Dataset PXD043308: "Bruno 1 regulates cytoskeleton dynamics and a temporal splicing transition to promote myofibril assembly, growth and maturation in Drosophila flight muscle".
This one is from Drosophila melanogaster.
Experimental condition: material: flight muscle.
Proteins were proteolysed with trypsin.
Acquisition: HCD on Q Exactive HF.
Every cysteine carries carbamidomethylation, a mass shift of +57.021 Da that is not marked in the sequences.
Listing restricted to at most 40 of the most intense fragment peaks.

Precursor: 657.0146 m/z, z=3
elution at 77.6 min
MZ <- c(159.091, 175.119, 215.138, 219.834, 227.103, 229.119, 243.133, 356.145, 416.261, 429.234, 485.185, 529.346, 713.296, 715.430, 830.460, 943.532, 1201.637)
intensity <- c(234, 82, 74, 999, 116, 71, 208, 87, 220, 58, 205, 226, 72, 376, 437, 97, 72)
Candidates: {"IEVSLPEEELDWIQLR": "confident, 99%"}
Modified residues: none | Molecular formula: C89H141N21O29 | Calculated mass: 1968.0204 Da | Error: +0.8 ppm | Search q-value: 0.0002 | Organism: Drosophila melanogaster | Neutral mass: 1968.022 Da | Order not shown by the fragments: I1-E2, V3-S4, L5-E7, Q14-L15
Identified fragments: 830.46: y6; 715.43: y5; 159.09: immonium W; 529.35: y4; 416.26: y3; 243.13: b2; 485.19: int(PEEE); 227.10: int(PE); 943.53: y7; 356.15: int(PEE); 175.12: y1; 215.14: a2; 1201.64: y9; 713.30: int(PEEELD); 229.12: int(EV); 429.23: b4